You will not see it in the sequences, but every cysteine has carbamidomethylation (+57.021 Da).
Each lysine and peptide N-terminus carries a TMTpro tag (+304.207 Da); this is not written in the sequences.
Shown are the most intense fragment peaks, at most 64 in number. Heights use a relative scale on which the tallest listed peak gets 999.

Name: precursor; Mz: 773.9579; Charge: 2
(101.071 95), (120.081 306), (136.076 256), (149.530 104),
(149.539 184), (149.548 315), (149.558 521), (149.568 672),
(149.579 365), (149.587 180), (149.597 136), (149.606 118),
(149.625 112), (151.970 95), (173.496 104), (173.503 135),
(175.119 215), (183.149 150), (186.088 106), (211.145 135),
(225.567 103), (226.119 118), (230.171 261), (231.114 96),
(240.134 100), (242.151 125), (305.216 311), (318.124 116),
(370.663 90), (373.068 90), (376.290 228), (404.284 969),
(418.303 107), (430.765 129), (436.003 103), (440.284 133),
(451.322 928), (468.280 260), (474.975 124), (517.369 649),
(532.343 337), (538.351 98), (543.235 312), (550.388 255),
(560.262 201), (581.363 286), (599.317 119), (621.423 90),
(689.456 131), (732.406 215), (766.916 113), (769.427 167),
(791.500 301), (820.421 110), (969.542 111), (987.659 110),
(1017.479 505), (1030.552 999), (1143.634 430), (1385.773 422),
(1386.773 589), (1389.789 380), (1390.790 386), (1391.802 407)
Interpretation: VIPLFLPQCR (confidence 98%)
Molecular formula: C66[13C]7H120N16[15N]2O16S
Matched intensity: 31%
Backbone bonds with an ion: 5 of 9
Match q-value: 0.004
From protein: All-trans-retinol dehydrogenase [NAD(+)] ADH7 (Adh7, Q64437)
Organism: Mus musculus
Stretches of unproven order: P3-L4, F5-L6, P7-C9
Ions assigned:
mz,ion
101.071,Q immonium
120.081,F immonium
175.119,y1
305.216,cleaved tag
318.124,y2-NH3
376.290,a1
404.284,b1
517.369,b2
543.235,y4-NH3
560.262,y4
820.421,y6
987.659,b6
1030.552,y8
1143.634,y9

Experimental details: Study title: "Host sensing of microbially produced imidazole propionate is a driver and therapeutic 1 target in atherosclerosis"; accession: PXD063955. This sample is of Mus musculus origin. Cleavage enzyme: trypsin. Data were collected with HCD fragmentation on Orbitrap Fusion.